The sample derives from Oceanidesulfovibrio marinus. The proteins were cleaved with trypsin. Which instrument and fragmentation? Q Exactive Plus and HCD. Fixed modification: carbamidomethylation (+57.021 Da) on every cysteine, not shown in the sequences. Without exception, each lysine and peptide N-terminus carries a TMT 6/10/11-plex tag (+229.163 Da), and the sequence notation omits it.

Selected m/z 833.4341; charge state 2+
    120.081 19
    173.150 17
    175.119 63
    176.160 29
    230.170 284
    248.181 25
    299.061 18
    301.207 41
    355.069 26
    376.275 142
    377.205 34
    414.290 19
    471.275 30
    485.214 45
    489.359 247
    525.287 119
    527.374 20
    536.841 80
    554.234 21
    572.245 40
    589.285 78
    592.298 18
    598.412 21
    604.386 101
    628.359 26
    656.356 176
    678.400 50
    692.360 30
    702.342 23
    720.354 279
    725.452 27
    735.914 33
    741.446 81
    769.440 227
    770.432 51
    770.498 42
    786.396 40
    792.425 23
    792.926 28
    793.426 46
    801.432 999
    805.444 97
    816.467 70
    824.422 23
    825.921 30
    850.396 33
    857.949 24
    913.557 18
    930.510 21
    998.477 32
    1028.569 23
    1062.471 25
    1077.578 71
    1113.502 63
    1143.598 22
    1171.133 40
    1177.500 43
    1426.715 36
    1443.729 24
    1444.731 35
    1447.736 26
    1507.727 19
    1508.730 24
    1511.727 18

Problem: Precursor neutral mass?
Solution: 1664.854 Da. Working: subtract the proton mass 1.00728 from the m/z, then multiply by 2.

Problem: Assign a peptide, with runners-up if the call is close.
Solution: PM[+15.9949]DFNPDDIK
Conf.: 98%

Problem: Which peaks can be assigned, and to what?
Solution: 120.081 = immonium F | 230.170 = intact tag | 376.275 = y1 | 489.359 = y2 | 525.287 = b3-CH4SO | 589.285 = b3 | 604.386 = y3 | 786.396 = b5-CH4SO | 801.432 = parent-CH4SO^2 | 816.467 = y5 | 824.422 = parent-H2O^2 | 850.396 = b5 | 930.510 = y6 | 998.477 = b7-CH4SO | 1062.471 = b7 | 1077.578 = y7 | 1113.502 = b8-CH4SO | 1177.500 = b8